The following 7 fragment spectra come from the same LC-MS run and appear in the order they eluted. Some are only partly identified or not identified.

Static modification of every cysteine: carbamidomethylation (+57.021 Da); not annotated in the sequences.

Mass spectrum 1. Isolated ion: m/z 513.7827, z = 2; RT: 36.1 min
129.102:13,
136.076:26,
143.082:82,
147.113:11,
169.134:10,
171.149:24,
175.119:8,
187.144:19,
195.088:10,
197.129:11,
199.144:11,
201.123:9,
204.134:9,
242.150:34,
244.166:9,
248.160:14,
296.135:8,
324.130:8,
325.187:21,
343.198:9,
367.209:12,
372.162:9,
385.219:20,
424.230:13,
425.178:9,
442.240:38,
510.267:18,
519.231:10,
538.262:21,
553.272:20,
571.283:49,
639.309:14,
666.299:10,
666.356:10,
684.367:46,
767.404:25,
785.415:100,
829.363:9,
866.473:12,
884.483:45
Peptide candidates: {"[Carbamyl]-VVTLEGHTK": "secure"}
Modifications: carbamylation on the N-terminus
Precursor mass error: +0.3 ppm
Protein: Coronin-1A (CORO1A, P31146)
Neutral mass: 1025.551 Da
Fragment matches:
| m/z | ion |
|---|---|
| 785.415 | y7 |
| 143.082 | b1 |
| 571.283 | y5 |
| 684.367 | y6 |
| 884.483 | y8 |
| 442.240 | y4 |
| 242.150 | b2 |
| 767.404 | y7-H2O |
| 325.187 | b3-H2O |
| 553.272 | y5-H2O |
| 385.219 | y3 |
| 248.160 | y2 |
| 424.230 | y4-H2O |
| 129.102 | y1-H2O |
| 367.209 | y3-H2O |
| 866.473 | y8-H2O |
| 147.113 | y1 |
| 666.356 | y6-H2O |
| 195.088 | GH internal |
| 425.178 | EGHT internal |
| 201.123 | VT internal |
| 343.198 | b3 |
| 296.135 | GHT internal |
| 324.130 | EGH internal |

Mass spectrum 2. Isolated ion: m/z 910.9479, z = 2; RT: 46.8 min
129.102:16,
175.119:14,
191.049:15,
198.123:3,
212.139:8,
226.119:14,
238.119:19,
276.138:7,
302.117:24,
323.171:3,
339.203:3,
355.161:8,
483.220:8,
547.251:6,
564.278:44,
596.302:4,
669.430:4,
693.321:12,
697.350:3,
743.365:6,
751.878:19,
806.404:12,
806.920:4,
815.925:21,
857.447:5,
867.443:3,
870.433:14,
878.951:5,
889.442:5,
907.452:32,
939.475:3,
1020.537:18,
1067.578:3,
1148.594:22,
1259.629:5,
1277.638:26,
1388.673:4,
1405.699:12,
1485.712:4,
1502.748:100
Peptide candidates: {"[Carbamyl]-M[Oxidation]KPQEQLTLEPYER": "secure"}
Modifications: carbamylation on the N-terminus and oxidation on M1
Precursor mass error: +2.1 ppm
Protein: rRNA 2'-O-methyltransferase fibrillarin (FBL, P22087)
Neutral mass: 1819.881 Da
Fragment matches:
| m/z | ion |
|---|---|
| 1502.748 | y12 |
| 564.278 | y4 |
| 907.452 | y7 |
| 1277.638 | y10 |
| 302.117 | b2-NH3 |
| 1148.594 | y9 |
| 815.925 | y13^2 |
| 751.878 | y12^2 |
| 1020.537 | y8 |
| 191.049 | b1 |
| 175.119 | y1 |
| 226.119 | PQ internal |
| 693.321 | y5 |
| 806.404 | y6 |
| 1405.699 | y11 |
| 355.161 | PQE internal |
| 483.220 | PQEQ internal |
| 743.365 | y12-NH3^2 |
| 547.251 | y4-NH3 |
| 889.442 | y7-H2O |
| 878.951 | p-CH4SO^2 |
| 1259.629 | y10-H2O |
| 596.302 | PQEQL internal |
| 1485.712 | y12-NH3 |
| 1388.673 | y11-NH3 |
| 806.920 | y13-H2O^2 |
| 198.123 | PQ-CO internal |
| 697.350 | PQEQLT internal |

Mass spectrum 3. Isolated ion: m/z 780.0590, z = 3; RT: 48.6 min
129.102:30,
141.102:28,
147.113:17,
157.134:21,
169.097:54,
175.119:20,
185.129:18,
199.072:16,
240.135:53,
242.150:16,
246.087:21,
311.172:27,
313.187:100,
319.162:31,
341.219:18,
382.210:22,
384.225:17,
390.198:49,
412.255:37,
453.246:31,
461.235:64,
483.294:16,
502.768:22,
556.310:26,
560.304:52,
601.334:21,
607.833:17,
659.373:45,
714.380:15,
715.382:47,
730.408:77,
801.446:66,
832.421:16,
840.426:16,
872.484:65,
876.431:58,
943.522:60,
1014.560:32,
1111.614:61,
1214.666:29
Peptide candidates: {"ALQVN[Deamidated]GQQGGGSEPAAAAAVVAAGDK": "favoured", "ALQVNGQQ[Deamidated]GGGSEPAAAAAVVAAGDK": "outside chance", "ALQVNGQ[Deamidated]QGGGSEPAAAAAVVAAGDK": "outside chance"}
The site of the modification is ambiguous.
Protein: Poly(U)-binding-splicing factor PUF60 (PUF60, Q9UHX1)
Neutral mass: 2337.155 Da
Fragment matches (top candidate):
| m/z | ion |
|---|---|
| 313.187 | b3 |
| 730.408 | y8 |
| 801.446 | y9 |
| 872.484 | y10 |
| 461.235 | y5 |
| 1111.614 | y13 |
| 943.522 | y11 |
| 169.097 | PA internal |
| 240.135 | PAA internal |
| 560.304 | y6 |
| 390.198 | y4 |
| 659.373 | y7 |
| 412.255 | b4 |
| 1014.560 | y12 |
| 319.162 | y3 |
| 453.246 | PAAAAA internal |
| 129.102 | y1-H2O |
| 141.102 | PA-CO internal |
| 311.172 | PAAA internal |
| 556.310 | y13^2 |
| 382.210 | PAAAA internal |
| 157.134 | a2 |
| 341.219 | LQV internal |
| 185.129 | b2 |
| 147.113 | y1 |
| 242.150 | LQ internal |
| 840.426 | b8 |

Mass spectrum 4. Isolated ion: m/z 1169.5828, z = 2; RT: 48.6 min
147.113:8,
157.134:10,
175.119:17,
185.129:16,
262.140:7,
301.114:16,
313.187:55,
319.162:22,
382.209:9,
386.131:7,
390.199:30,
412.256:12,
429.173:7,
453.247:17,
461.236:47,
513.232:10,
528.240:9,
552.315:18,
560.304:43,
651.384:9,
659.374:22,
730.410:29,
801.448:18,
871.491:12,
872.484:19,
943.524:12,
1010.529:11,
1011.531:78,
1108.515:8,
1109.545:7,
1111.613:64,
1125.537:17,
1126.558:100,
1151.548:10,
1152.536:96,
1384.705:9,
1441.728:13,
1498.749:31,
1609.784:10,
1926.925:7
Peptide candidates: {"ALQVN[Deamidated]GQQGGGSEPAAAAAVVAAGDK": "favoured", "ALQVNGQ[Deamidated]QGGGSEPAAAAAVVAAGDK": "outside chance", "ALQVNGQQ[Deamidated]GGGSEPAAAAAVVAAGDK": "outside chance"}
The site of the modification is ambiguous.
Protein: Poly(U)-binding-splicing factor PUF60 (PUF60, Q9UHX1)
Neutral mass: 2337.151 Da
Fragment matches (top candidate):
| m/z | ion |
|---|---|
| 1111.613 | y13 |
| 313.187 | b3 |
| 461.236 | y5 |
| 560.304 | y6 |
| 1498.749 | y18 |
| 390.199 | y4 |
| 730.410 | y8 |
| 319.162 | y3 |
| 659.374 | y7 |
| 872.484 | y10 |
| 801.448 | y9 |
| 453.247 | PAAAAA internal |
| 185.129 | b2 |
| 301.114 | N[Deamidated]GQ internal |
| 1441.728 | y17 |
| 412.256 | b4 |
| 943.524 | y11 |
| 1609.784 | y19-NH3 |
| 157.134 | a2 |
| 1384.705 | y16 |
| 382.209 | PAAAA internal |
| 147.113 | y1 |
| 1926.925 | y22 |
| 429.173 | N[Deamidated]GQQ internal |
| 262.140 | y2 |

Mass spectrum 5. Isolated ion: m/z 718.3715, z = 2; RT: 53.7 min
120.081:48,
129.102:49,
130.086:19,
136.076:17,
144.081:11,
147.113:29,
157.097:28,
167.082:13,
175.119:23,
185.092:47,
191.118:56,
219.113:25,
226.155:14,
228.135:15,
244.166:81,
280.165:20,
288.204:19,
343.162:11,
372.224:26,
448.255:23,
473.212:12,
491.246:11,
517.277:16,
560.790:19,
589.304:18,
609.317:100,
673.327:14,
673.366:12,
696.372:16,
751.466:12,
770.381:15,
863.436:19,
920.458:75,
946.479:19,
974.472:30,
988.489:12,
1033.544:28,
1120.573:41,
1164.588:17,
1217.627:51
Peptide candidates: {"AFPSIGSGRN[Deamidated]GFPK": "secure"}
Modifications: deamidation on N10
Precursor mass error: +2.0 ppm
Protein: Core histone macro-H2A.1 (MACROH2A1, O75367)
Neutral mass: 1434.728 Da
Fragment matches:
| m/z | ion |
|---|---|
| 609.317 | y12^2 |
| 244.166 | y2 |
| 920.458 | y9 |
| 191.118 | a2 |
| 1217.627 | y12 |
| 129.102 | y1-H2O |
| 120.081 | imm(F) |
| 185.092 | PS internal |
| 1120.573 | y11 |
| 147.113 | y1 |
| 157.097 | PS-CO internal |
| 1033.544 | y10 |
| 219.113 | b2 |
| 448.255 | y4 |
| 863.436 | y8 |
| 130.086 | y1-NH3 |
| 560.790 | y11^2 |
| 517.277 | y10^2 |
| 226.155 | y2-H2O |
| 167.082 | PS-H2O internal |
| 988.489 | b10 |

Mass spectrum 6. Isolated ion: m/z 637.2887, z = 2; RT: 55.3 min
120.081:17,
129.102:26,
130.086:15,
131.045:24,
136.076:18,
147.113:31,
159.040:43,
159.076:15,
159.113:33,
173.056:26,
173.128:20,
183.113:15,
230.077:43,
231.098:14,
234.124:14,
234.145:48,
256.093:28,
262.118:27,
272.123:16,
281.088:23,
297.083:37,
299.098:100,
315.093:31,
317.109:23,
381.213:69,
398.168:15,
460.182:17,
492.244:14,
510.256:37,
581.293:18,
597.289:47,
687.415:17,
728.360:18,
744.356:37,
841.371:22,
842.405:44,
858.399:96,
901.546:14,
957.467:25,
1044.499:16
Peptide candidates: {"[Carbamyl]-DASVNFSEFSK": "secure"}
Modifications: carbamylation on the N-terminus
Precursor mass error: +0.5 ppm
Protein: High mobility group protein B1 (HMGB1, P09429)
Neutral mass: 1272.563 Da
Fragment matches:
| m/z | ion |
|---|---|
| 299.098 | b3-H2O |
| 858.399 | y7 |
| 381.213 | y3 |
| 234.145 | y2 |
| 597.289 | y5 |
| 159.040 | b1 |
| 230.077 | b2 |
| 510.256 | y4 |
| 744.356 | y6 |
| 147.113 | y1 |
| 262.118 | NF internal |
| 129.102 | y1-H2O |
| 957.467 | y8 |
| 131.045 | a1 |
| 317.109 | b3 |
| 841.371 | y7-NH3 |
| 120.081 | imm(F) |
| 1044.499 | y9 |
| 130.086 | y1-NH3 |
| 398.168 | b4-H2O |
| 159.076 | AS internal |
| 492.244 | y4-H2O |
| 234.124 | NF-CO internal |

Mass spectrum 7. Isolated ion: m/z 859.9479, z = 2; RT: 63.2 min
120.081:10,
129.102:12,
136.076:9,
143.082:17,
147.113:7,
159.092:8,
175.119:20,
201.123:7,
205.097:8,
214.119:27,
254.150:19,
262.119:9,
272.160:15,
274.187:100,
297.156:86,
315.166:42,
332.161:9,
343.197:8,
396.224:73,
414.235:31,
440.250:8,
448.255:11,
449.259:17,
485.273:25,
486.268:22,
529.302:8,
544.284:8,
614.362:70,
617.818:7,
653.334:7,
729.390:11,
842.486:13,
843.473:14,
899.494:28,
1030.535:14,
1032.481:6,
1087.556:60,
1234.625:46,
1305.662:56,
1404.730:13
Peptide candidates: {"[Carbamyl]-VATVAFGMGIDKPDVR": "secure"}
Modifications: carbamylation on the N-terminus
Precursor mass error: -0.5 ppm
Protein: ATP-dependent DNA helicase Q1 (RECQL, P46063)
Neutral mass: 1717.881 Da
Fragment matches:
| m/z | ion |
|---|---|
| 274.187 | y2 |
| 297.156 | b3-H2O |
| 396.224 | b4-H2O |
| 614.362 | y5 |
| 1087.556 | y10 |
| 1305.662 | y12 |
| 1234.625 | y11 |
| 315.166 | b3 |
| 414.235 | b4 |
| 899.494 | y8 |
| 214.119 | b2 |
| 485.273 | b5 |
| 486.268 | y4 |
| 175.119 | y1 |
| 254.150 | ATV-H2O internal |
| 143.082 | b1 |
| 272.160 | ATV internal |
| 1030.535 | y9 |
| 1404.730 | y13 |
| 729.390 | y6 |
| 120.081 | imm(F) |
| 343.197 | ATVA internal |
| 205.097 | FG internal |
| 544.284 | y10^2 |
| 440.250 | KPDV internal |
| 617.818 | y11^2 |
| 653.334 | y12^2 |
| 201.123 | TV internal |

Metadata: The sample originates from Homo sapiens. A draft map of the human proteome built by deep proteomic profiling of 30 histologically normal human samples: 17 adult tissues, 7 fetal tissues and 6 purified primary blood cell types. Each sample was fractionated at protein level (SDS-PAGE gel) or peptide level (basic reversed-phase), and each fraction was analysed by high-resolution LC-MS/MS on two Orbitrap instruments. The sample: clinical group: histologically normal; time: adult; material: CD4+ T cells; extract: basic reversed-phase peptide fractionation; method: basic reversed-phase fractionation, LTQ Orbitrap Elite; fraction: 15. Peptide fragmentation: HCD.